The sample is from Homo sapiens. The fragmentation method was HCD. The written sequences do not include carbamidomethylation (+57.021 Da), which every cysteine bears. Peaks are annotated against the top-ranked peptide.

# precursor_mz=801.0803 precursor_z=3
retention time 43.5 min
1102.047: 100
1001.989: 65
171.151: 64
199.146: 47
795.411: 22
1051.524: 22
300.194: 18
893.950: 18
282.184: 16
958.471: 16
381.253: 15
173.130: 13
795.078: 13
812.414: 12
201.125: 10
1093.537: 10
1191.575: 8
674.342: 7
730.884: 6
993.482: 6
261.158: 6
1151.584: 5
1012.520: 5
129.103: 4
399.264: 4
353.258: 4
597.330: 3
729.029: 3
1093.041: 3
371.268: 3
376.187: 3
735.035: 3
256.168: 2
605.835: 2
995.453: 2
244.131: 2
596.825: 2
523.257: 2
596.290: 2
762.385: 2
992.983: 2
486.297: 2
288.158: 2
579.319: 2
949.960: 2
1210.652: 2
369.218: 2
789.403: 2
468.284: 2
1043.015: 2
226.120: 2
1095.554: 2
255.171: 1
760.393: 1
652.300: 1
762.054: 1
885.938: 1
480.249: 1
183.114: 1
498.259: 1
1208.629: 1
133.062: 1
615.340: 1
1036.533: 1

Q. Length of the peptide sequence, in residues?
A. 20 residues.

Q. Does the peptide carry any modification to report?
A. No, none to report.

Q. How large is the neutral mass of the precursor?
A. 2400.219 Da, found by subtracting 1.00728 from the m/z and multiplying the difference by 3.

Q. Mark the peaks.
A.
ion	m/z
y1 +N	133.062
y2 +K	261.158
y3 +D	376.187
y4 +F	523.257
y5 +E	652.300
y8 +SQQ	995.453
y10 +PV	1191.575
y10 2+	596.290
y11 2+ +R	674.342
y12 2+ +L	730.884
y13 2+ +Y	812.414
y14 2+ +Y	893.950
y15 2+ +E	958.471
y16 2+ +S	1001.989
y17 2+ +V	1051.524
y18 2+ +T	1102.047
y18 3+	735.035
y19 2+ +V	1151.584
b2 +VV	199.146
b3 +T	300.194
b4 +V	399.264
b5 +S	486.297
b6 +E	615.340
b10	1210.652
b10 2+	605.835
y2-NH3	244.131
y15-NH3 2+	949.960
y16-H2O 2+	992.983
y16-NH3 2+	993.482
y17-NH3 2+	1043.015
y18-H2O 2+	1093.041
y18-NH3 2+	1093.537
b3-H2O	282.184
b4-H2O	381.253
b5-H2O	468.284
b6-H2O	597.330
b7-H2O	760.393
b10-H2O 2+	596.825
a2	171.151
a4	371.268
prec-H2O 3+	795.078
prec-NH3 3+	795.411
int VT-CO	173.130
int VT-H2O	183.114
int VT	201.125
int TVS	288.158

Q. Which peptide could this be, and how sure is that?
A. VVTVSEYYLRPVSQQEFDKN [99%]